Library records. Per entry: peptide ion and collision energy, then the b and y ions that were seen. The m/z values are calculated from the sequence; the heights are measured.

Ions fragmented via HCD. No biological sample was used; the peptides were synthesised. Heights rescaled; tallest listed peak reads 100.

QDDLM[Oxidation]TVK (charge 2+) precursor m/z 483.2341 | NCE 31
147.113 96 (y1)
244.093 9 (b2)
246.181 34 (y2)
304.178 9 (y5(2+))
347.229 63 (y3)
359.120 4 (b3)
361.691 3 (y6(2+))
419.205 2 (y7(2+))
494.264 100 (y4)
607.348 37 (y5)
722.375 46 (y6)
837.402 27 (y7)

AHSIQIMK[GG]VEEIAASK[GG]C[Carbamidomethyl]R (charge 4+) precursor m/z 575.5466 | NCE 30
175.119 9 (y1)
209.103 34 (b2)
269.143 8 (b5(2+))
289.147 4 (y3(2+))
296.135 8 (b3)
325.685 2 (b6(2+))
332.663 23 (y4(2+))
335.150 30 (y2)
368.182 21 (y5(2+))
391.205 10 (b7(2+))
403.701 16 (y6(2+))
409.219 12 (b4)
460.243 7 (y7(2+))
512.274 6 (b8(2+))
537.278 47 (b5)
550.608 3 (y12(3+))
561.808 7 (b9(2+))
574.966 4 (b15(3+))
577.287 34 (y3)
589.285 3 (y9(2+))
626.329 12 (b10(2+))
638.819 4 (y10(2+))
650.362 55 (b6)
664.320 96 (y4)
690.851 39 (b11(2+))
735.357 100 (y5)
747.393 22 (b12(2+))
759.888 16 (y11(2+))
781.403 34 (b7)
782.911 6 (b13(2+))
806.394 72 (y6)
818.430 4 (b14(2+))
825.409 8 (y12(2+))
919.478 9 (y7)
1023.540 5 (b8)
1048.520 7 (y8)
1177.563 7 (y9)
1276.631 3 (y10)

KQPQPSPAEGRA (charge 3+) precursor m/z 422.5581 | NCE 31
241.640 6 (b4(2+))
257.161 4 (b2)
290.166 2 (b5(2+))
300.659 23 (y6(2+))
303.178 11 (y3)
333.682 5 (b6(2+))
382.208 1 (b7(2+))
392.701 1 (y8(2+))
432.220 14 (y4)
482.272 44 (b4)
503.257 20 (y5)
600.310 100 (y6)
666.357 4 (b6)
687.342 4 (y7)
784.395 4 (y8)